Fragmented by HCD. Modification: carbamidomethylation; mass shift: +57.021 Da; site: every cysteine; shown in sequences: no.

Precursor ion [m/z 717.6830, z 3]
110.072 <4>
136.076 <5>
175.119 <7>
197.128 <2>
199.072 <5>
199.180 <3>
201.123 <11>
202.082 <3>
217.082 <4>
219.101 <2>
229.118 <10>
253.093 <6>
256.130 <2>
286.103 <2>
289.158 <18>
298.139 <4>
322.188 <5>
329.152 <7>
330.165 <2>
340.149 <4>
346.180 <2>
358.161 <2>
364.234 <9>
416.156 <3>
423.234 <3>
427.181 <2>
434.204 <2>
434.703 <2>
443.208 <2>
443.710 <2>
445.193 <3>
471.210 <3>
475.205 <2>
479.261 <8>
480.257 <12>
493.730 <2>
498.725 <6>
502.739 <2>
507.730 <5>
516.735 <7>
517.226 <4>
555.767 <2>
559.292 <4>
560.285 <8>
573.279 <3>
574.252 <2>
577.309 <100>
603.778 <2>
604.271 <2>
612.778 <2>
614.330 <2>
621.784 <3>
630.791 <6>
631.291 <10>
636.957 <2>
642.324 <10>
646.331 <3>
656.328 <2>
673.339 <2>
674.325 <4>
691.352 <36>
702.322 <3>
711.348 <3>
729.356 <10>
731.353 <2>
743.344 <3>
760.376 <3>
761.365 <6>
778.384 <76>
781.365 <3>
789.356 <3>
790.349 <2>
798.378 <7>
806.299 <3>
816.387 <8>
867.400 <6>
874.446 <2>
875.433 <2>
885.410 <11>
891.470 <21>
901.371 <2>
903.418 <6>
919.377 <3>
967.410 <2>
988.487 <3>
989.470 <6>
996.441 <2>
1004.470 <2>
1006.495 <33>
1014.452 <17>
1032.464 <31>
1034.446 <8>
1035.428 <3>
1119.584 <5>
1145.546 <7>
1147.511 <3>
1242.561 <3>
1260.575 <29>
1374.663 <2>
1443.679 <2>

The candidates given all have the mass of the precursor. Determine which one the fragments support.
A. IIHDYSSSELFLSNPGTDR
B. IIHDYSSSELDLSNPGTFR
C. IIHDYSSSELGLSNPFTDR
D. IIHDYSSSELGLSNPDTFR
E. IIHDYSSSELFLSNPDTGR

B, peptide IIHDYSSSELDLSNPGTFR.

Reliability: 0.99
Annotation:
110.072 imm H
136.076 imm Y
175.119 y1
199.072 internal SE-H2O
199.180 a2
201.123 internal LS
202.082 internal SN
217.082 internal SE
229.118 internal LD
253.093 internal HD
256.130 internal PGT
289.158 y5^2
322.188 y2
330.165 internal SEL
340.149 internal ELD-H2O
346.180 y6^2
358.161 internal ELD
364.234 b3
416.156 internal HDY
423.234 y3
443.208 b8-H2O^2
443.710 b8-H2O^2 isotope
445.193 internal SELD
479.261 b4
480.257 y4
507.730 b9-H2O^2
516.735 b9^2
573.279 b10^2
577.309 y5
614.330 a5
621.784 b11-H2O^2
630.791 b11^2
631.291 b11^2 isotope
642.324 b5
673.339 y6-H2O
674.325 y6-NH3
691.352 y6
711.348 b6-H2O
729.356 b6
760.376 y7-H2O
761.365 y7-NH3
778.384 y7
798.378 b7-H2O
816.387 b7
874.446 y8-NH3
885.410 b8-H2O
891.470 y8
903.418 b8
988.487 y9-H2O
989.470 y9-NH3
1004.470 a9
1006.495 y9
1014.452 b9-H2O
1032.464 b9
1119.584 y10
1145.546 b10
1242.561 b11-H2O
1260.575 b11